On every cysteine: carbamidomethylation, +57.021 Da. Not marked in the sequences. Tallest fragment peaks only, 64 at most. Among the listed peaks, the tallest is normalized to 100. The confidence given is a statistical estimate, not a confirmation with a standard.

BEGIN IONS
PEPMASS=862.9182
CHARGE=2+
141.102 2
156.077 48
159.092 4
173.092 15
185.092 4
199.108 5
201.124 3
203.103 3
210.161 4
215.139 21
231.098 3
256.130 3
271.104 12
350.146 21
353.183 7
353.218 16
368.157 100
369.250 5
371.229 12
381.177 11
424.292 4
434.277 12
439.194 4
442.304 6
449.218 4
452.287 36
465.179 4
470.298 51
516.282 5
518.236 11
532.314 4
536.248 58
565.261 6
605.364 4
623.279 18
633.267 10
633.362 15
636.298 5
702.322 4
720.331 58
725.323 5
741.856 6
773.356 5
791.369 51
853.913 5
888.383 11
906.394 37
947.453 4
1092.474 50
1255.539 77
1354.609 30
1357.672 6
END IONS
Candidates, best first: {"EIKVYWDAPSPAPDH": 0.99}
Theoretical neutral mass: 1723.8206 Da; Explained intensity: 90%; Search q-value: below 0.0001; Species: Mus musculus; Stretches of unproven order: E1-I2
Peak identities: 156.077 y1; 159.092 imm(W); 185.092 int(PS); 215.139 a2; 256.130 int(APS); 271.104 y2; 350.146 y3-H2O; 353.183 int(APSP); 353.218 b3-H2O; 368.157 y3; 371.229 b3; 381.177 int(PAPD); 439.194 y4; 442.304 a4; 449.218 int(VYW); 452.287 b4-H2O; 465.179 int(YWD); 470.298 b4; 518.236 y5-H2O; 536.248 y5; 565.261 int(PSPAPD); 605.364 a5; 623.279 y6; 633.362 b5; 702.322 y7-H2O; 720.331 y7; 741.856 y13²⁺; 773.356 y8-H2O; 791.369 y8; 853.913 parent-H2O²⁺; 888.383 y9-H2O; 906.394 y9; 1092.474 y10; 1255.539 y11; 1354.609 y12; 1357.672 b12

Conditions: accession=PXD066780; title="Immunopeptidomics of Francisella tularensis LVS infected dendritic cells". Protease digestion: not performed. Mass spectrometer used: Q Exactive.